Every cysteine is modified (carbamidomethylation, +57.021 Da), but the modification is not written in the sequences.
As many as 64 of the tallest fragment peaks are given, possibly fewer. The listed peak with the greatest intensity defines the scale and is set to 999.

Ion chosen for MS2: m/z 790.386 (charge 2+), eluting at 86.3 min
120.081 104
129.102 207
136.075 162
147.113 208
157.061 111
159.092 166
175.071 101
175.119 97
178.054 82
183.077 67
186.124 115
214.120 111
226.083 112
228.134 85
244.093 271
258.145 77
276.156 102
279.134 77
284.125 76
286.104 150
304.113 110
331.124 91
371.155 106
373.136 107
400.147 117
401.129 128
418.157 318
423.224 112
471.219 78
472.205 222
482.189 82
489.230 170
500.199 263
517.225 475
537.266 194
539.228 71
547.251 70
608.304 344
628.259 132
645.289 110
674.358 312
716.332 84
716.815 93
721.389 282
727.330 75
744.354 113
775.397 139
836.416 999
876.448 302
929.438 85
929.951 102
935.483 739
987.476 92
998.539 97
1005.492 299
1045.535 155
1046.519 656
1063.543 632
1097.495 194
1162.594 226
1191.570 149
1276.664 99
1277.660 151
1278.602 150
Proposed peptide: SSENVQVDLANFEK [very strong, 99%]
PTMs: none | Elemental formula: C67H106N18O26 | Cleavages seen: 12 of 13 | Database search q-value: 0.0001 | From protein: 5'-3' exoribonuclease 1 (XRN1, P22147) | Organism: Saccharomyces cerevisiae | Residues the ladder does not order: none
Fragment matches: y7 836.416, y8 935.483, y9-NH3 1046.519, y9 1063.543, b5 517.225, y5 608.304, b4 418.157, y6 721.389, int EN 244.093, b5-NH3 500.199, y1 147.113, y1-H2O 129.102, y4 537.266, a5 489.230, y9-H2O 1045.535, y11 iso1 1277.660, b3-H2O 286.104, b6-NH3 628.259, b4-NH3 401.129, b4-H2O 400.147, int NV-CO 186.124, b7 744.354, y3 423.224, int EN-H2O 226.083, b2-H2O 157.061, int NV 214.120, b3 304.113, b6 645.289, imm. F 120.081, y2 276.156, b2 175.071, y11 1276.664, int SEN 331.124, int VQ 228.134, int ENVQ 471.219, y2-H2O 258.145, b7-NH3 727.330

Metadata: Sample organism: Saccharomyces cerevisiae. Protease: trypsin. Measured on Q Exactive (HCD).